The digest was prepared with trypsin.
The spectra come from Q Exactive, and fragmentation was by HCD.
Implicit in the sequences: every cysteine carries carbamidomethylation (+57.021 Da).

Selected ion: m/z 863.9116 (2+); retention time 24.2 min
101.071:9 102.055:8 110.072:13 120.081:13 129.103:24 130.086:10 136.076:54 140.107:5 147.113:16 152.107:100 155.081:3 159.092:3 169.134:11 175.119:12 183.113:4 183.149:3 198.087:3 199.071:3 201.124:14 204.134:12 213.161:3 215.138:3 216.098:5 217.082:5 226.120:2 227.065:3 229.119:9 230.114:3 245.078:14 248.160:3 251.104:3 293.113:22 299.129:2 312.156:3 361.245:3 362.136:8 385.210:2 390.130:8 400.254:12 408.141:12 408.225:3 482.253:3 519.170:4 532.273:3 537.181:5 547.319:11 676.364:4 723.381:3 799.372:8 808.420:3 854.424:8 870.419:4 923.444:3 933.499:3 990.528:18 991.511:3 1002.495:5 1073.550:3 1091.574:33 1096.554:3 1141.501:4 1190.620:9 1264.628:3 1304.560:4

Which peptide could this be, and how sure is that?
EDYEVTGGTVEFK(+68.03)GK (very strong, 99%)

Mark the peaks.
a1 at 102.055 | imm(F) at 120.081 | y1-H2O at 129.103 | y1-NH3 at 130.086 | imm(Y) at 136.076 | y1 at 147.113 | internal VT-H2O at 183.113 | internal TGG-H2O at 198.087 | internal VT at 201.124 | y2 at 204.134 | internal TGG at 216.098 | a2 at 217.082 | b2-H2O at 227.065 | internal EV at 229.119 | b2 at 245.078 | internal YE at 293.113 | b3-H2O at 390.130 | y3 at 400.254 | b3 at 408.141 | b4-H2O at 519.170 | b4 at 537.181 | y4 at 547.319 | y5 at 676.364 | y8 at 933.499 | y9 at 990.528 | y10-H2O at 1073.550 | y10 at 1091.574 | y11 at 1190.620

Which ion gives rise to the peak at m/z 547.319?
That's y4 at m/z 547.319, in other words the last 4 residues (FKGK), charge 1+.

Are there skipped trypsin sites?
No missed cleavages.

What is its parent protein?
Probable ATP-dependent transporter SufC (sufC, P77499), residues 51 to 65.

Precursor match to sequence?
Calc. m/z 863.9121, error -0.6 ppm.